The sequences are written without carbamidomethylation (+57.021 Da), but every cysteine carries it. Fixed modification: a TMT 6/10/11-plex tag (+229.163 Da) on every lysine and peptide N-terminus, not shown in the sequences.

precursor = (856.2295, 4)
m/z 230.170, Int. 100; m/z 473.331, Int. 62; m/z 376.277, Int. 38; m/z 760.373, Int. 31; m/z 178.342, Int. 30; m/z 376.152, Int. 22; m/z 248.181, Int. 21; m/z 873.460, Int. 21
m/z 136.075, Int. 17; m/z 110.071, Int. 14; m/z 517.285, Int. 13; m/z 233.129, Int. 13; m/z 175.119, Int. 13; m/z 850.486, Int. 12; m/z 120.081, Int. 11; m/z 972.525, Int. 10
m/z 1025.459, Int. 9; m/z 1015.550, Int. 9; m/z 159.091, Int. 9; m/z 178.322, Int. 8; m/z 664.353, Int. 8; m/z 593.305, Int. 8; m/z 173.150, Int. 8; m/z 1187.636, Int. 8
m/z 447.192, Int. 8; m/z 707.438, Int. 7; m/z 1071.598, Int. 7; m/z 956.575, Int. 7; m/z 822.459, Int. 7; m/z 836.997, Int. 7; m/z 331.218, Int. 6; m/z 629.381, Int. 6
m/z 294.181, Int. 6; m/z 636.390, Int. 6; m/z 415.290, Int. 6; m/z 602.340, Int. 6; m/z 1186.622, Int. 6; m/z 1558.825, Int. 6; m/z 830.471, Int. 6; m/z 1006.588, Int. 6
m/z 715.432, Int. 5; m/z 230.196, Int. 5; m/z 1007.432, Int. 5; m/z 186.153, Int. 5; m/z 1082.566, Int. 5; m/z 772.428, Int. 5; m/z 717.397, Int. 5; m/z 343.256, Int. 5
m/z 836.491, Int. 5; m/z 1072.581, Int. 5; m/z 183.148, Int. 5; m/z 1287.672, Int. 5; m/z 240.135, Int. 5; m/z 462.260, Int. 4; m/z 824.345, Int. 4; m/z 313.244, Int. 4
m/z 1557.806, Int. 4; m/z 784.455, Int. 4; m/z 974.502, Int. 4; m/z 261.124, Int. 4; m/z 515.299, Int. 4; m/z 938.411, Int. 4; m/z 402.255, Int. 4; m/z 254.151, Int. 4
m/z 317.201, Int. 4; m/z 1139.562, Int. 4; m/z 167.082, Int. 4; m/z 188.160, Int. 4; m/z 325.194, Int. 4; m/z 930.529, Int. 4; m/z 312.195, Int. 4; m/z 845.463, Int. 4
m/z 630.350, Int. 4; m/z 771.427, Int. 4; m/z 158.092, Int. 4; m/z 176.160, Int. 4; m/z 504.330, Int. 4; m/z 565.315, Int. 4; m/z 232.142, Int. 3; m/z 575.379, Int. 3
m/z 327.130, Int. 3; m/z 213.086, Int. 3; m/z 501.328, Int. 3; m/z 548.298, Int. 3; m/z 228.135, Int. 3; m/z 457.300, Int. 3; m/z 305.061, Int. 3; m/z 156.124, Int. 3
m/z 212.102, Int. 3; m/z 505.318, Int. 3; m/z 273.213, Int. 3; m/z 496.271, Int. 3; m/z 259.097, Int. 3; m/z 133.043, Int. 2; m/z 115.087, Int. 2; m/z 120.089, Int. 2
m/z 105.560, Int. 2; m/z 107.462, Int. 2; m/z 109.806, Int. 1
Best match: TADQDLVVDVGKPLTMVVPYDAYPK - very strong
Mods: only the fixed ones
Bonds covered: 15 of 24
Source protein: Titin (TTN, Q8WZ42)
Taxon: Homo sapiens
Measured neutral mass: 3420.889 Da
Order not shown by the fragments: Q4-D5, V10-K12, P13-V18, P19-Y20
Peaks accounted for:
136.075 imm. Y
230.170 whole tag
294.181 PLT-H2O internal
312.195 PLT internal
331.218 b1
376.152 PYD internal
376.277 y1
402.255 b2
447.192 PYDA internal
473.331 y2
517.285 b3
629.381 DVGK internal
636.390 y3
707.438 y4
760.373 b5
784.455 y17^3+
822.459 y5
845.463 a6
850.486 b12^2+
873.460 b6
972.525 b7
1071.598 b8
1082.566 y7
1186.622 b9

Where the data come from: Sample from Homo sapiens. Recorded for this sample: material: lower extremity artery. The protease here was trypsin. Acquisition details: instrument TripleTOF 5600, fragmentation HCD.